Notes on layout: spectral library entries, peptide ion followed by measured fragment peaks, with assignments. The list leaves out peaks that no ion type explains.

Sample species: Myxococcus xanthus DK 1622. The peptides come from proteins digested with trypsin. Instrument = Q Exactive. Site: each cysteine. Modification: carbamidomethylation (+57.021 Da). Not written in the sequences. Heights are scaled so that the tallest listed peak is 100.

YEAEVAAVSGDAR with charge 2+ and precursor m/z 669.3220
- 112.087 | 6 imm(R-NH3)
- 136.076 | 83 imm(Y)
- 158.093 | 15 y1-NH3
- 175.119 | 100 y1
- 201.088 | 17 internal-EA
- 229.130 | 17 y2-NH3
- 246.156 | 55 y2
- 265.119 | 46 a2
- 293.113 | 51 b2
- 300.156 | 14 internal-AEV
- 364.149 | 21 b3
- 493.193 | 14 b4
- 505.236 | 20 y5
- 604.307 | 14 y6
- 675.340 | 26 y7
- 746.380 | 59 y8
- 845.450 | 28 y9
- 974.490 | 7 y10
- 1045.532 | 28 y11
Confidence: almost certain

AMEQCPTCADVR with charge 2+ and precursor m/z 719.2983
- 101.072 | 5 imm(Q)
- 133.043 | 10 imm(C(cam))
- 175.090 | 31 a2
- 175.119 | 19 y1
- 203.084 | 28 b2
- 240.098 | 19 internal-EQ-H2O
- 258.108 | 12 internal-EQ
- 261.090 | 4 internal-ME
- 274.187 | 53 y2
- 289.097 | 3 internal-QC
- 332.127 | 4 b3
- 409.693 | 4 y7++
- 460.184 | 5 b4
- 489.712 | 3 y8++
- 620.285 | 5 y5
- 721.329 | 4 y6
- 818.381 | 100 y7
- 978.410 | 27 y8
- 1089.455 | 4 y9-NH3
- 1106.473 | 12 y9
Confidence: almost certain

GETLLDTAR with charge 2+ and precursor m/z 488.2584
- 74.061 | 26 imm(T)
- 84.045 | 19 imm(E-H2O)
- 86.097 | 96 imm(L/I)
- 102.055 | 16 imm(E)
- 159.076 | 51 a2
- 175.119 | 40 y1
- 187.071 | 62 b2
- 187.144 | 49 internal-TL-CO
- 197.129 | 9 internal-TL-H2O
- 215.139 | 18 internal-TL
- 270.108 | 33 b3-H2O
- 288.118 | 32 b3
- 347.204 | 39 y3
- 462.231 | 54 y4
- 575.315 | 100 y5
- 688.399 | 34 y6
- 789.446 | 30 y7
Confidence: almost certain

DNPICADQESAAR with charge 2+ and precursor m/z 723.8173
- 175.119 | 22 y1
- 183.149 | 77 internal-PI-CO
- 211.144 | 23 internal-PI
- 212.066 | 4 b2-H2O
- 213.052 | 4 b2-NH3
- 230.077 | 48 b2
- 299.135 | 12 a3
- 310.104 | 4 b3-NH3
- 317.193 | 3 y3
- 327.130 | 29 b3
- 371.175 | 16 internal-PIC
- 404.225 | 10 y4
- 412.220 | 5 a4
- 423.187 | 4 b4-NH3
- 440.217 | 4 b4
- 533.267 | 5 y5
- 583.222 | 4 b5-NH3
- 609.284 | 24 y11++
- 661.323 | 24 y6
- 776.354 | 20 y7
- 847.388 | 44 y8
- 1007.423 | 100 y9
- 1120.500 | 15 y10
- 1217.556 | 16 y11
Confidence: almost certain